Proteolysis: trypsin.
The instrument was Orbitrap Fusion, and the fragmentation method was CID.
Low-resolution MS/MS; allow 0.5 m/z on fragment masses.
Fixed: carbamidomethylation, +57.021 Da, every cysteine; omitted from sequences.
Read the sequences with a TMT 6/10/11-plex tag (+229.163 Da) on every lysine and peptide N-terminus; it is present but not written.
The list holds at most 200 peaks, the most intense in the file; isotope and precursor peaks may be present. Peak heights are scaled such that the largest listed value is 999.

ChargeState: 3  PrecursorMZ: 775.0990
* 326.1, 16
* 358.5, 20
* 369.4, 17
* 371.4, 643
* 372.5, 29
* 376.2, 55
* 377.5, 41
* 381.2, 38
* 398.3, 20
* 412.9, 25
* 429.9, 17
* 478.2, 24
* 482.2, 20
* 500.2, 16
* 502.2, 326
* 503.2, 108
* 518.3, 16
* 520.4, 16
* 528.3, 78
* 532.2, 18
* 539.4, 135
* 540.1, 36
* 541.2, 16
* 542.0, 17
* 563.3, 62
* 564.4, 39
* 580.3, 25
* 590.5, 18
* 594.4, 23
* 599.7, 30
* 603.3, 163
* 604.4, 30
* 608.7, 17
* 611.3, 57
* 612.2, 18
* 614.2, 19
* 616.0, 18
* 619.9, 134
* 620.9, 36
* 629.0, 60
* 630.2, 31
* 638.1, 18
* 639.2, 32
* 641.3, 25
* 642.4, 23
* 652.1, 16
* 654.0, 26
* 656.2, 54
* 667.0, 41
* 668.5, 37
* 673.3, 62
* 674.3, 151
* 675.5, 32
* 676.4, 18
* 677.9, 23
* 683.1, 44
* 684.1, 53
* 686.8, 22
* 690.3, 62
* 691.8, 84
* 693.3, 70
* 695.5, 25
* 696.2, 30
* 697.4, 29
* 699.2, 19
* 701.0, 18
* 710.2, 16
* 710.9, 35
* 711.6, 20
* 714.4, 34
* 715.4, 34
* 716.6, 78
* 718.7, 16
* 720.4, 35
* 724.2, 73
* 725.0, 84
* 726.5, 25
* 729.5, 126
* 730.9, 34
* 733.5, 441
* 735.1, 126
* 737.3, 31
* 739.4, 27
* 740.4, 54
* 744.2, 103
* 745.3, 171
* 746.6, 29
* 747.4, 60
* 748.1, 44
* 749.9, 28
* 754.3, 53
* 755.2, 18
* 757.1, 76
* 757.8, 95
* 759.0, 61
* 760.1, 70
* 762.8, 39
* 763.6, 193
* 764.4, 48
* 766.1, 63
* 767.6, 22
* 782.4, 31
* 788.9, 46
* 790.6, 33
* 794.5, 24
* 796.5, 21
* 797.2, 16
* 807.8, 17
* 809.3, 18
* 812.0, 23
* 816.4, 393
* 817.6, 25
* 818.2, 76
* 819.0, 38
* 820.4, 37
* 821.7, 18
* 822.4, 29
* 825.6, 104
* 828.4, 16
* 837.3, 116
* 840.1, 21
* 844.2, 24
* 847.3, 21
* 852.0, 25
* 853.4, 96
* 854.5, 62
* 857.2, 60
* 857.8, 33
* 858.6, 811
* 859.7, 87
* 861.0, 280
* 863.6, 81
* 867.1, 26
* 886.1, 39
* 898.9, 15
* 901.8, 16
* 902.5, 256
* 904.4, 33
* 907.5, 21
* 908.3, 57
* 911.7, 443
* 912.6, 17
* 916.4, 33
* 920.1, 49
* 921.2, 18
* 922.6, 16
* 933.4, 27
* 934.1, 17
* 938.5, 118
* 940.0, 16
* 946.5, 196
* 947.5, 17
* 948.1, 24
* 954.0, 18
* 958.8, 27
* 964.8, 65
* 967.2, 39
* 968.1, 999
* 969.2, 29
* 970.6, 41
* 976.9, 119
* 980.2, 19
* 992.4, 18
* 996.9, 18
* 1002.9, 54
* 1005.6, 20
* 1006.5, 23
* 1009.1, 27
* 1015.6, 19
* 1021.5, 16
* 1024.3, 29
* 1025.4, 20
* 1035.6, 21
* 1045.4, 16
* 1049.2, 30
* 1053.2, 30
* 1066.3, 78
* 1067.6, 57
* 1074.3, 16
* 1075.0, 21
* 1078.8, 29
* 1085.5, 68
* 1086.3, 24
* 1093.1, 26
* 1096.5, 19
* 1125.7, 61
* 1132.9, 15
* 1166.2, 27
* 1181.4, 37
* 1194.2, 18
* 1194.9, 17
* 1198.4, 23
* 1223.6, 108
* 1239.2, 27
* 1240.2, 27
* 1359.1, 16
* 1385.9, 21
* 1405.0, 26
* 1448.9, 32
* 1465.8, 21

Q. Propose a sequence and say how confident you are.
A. LASLMIPGLLM[Oxidation]TYATMPVR
Match probability: 99%

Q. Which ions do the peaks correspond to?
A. y3 = 371.4, y3 13C = 372.5, y4 = 502.2, y4 13C = 503.2, y5 = 603.3, y5 13C = 604.4, b10^2 = 619.9, y6 = 674.3, y6 13C = 675.5, y13^2 = 733.5, b12-H2O^2 = 735.1, b12^2 = 744.2, b5 = 745.3, b13-H2O^2 = 816.4, b13^2 = 825.6, y7 = 837.3, b6 = 858.6, b6 13C = 859.7, b14^2 = 861.0, b15-H2O^2 = 902.5, b15^2 = 911.7, y8 = 938.5, y17-H2O^2 = 946.5, b16-H2O^2 = 968.1, b16^2 = 976.9, y9 = 1085.5, b9 = 1125.7, b11 = 1385.9